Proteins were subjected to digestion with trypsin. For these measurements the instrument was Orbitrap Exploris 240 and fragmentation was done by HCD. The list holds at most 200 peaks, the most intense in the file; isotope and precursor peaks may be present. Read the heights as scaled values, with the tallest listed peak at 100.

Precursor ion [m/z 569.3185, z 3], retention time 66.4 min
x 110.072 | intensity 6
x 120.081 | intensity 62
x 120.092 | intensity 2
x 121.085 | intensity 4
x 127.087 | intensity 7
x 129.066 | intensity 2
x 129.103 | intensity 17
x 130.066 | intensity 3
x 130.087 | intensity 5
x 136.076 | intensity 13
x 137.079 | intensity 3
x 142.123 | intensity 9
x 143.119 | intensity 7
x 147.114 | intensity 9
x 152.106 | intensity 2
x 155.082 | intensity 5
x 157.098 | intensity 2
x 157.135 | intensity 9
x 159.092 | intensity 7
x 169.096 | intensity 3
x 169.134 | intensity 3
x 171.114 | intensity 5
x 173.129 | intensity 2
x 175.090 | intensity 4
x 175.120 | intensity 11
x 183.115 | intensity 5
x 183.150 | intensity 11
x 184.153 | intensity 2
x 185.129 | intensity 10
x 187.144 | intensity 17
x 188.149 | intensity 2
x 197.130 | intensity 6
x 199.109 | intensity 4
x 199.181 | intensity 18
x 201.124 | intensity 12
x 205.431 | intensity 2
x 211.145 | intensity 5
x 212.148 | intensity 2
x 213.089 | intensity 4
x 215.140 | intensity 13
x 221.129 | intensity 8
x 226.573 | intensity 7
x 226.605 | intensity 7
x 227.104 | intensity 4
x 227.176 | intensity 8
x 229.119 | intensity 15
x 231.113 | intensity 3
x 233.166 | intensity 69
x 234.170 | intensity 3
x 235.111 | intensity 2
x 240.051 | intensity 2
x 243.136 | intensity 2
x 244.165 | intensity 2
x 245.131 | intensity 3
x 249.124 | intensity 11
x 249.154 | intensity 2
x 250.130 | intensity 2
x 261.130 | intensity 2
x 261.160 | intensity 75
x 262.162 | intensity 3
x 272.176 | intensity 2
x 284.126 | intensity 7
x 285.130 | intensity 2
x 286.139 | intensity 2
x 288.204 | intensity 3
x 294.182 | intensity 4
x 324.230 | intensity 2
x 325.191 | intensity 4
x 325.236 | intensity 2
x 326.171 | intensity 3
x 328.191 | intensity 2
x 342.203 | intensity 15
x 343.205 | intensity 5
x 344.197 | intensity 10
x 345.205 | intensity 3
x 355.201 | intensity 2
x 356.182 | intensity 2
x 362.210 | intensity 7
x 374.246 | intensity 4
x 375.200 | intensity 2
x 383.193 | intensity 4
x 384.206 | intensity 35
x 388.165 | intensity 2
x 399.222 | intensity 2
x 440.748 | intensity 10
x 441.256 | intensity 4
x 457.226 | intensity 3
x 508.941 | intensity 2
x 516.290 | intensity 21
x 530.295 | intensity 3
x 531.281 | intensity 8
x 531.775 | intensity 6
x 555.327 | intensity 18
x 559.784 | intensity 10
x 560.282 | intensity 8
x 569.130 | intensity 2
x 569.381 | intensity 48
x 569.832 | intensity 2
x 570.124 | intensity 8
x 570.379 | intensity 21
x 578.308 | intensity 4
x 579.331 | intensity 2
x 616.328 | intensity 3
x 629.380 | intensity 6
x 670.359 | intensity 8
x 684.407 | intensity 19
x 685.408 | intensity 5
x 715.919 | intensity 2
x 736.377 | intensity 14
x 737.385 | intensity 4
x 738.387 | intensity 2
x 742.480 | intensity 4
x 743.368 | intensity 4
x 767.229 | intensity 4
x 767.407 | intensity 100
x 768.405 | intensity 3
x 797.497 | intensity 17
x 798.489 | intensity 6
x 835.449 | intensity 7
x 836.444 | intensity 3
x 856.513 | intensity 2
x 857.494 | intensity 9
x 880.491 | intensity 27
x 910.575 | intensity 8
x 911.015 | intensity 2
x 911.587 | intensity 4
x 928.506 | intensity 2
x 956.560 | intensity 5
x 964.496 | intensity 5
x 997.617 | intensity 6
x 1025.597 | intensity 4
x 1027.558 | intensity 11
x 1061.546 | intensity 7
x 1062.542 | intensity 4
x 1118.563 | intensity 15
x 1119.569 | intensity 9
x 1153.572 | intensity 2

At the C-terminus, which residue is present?
K = lysine.

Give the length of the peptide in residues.
Length: 15 residues.

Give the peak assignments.
| m/z | ion |
|---|---|
| 147.114 | y(1) |
| 294.182 | y(2) |
| 441.256 | y(3) |
| 221.129 | y(3)^2 |
| 578.308 | y(4) |
| 736.377 | y(6) |
| 835.449 | y(7) |
| 964.496 | y(8) |
| 1061.546 | y(9) |
| 531.281 | y(9)^2 |
| 1118.563 | y(10) |
| 559.784 | y(10)^2 |
| 616.328 | y(11)^2 |
| 215.140 | b(2) |
| 362.210 | b(3) |
| 129.103 | y(1)-H2O |
| 130.087 | y(1)-NH3 |
| 197.130 | b(2)-H2O |
| 344.197 | b(3)-H2O |
| 187.144 | a(2) |
| 284.126 | int(GPE) |
| 326.171 | int(PEV) |
| 374.246 | int(FLI) |
| 383.193 | int(GPEV) |
| 110.072 | imm H |
| 120.081 | imm F |
| 121.085 | imm F 13C |
| 188.149 | a(2) 13C |
| 285.130 | int(GPE) 13C |
| 560.282 | y(10)^2 13C |
| 737.385 | y(6) 13C |
| 738.387 | y(6) 13C2 |
| 836.444 | y(7) 13C |
| 1062.542 | y(9) 13C |
| 1119.569 | y(10) 13C |

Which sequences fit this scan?
ITFLIGPEVSAHFFK (prob. 99%)
Probably co-isolated: LDILDPALLR/2 at m/z 569.85, with y(1) 175.120, b(2) 229.119, y(2) 288.204, b(3) 342.203, y(5) 569.381, y(6) 684.407, y(8) 910.575, y(9) 1025.597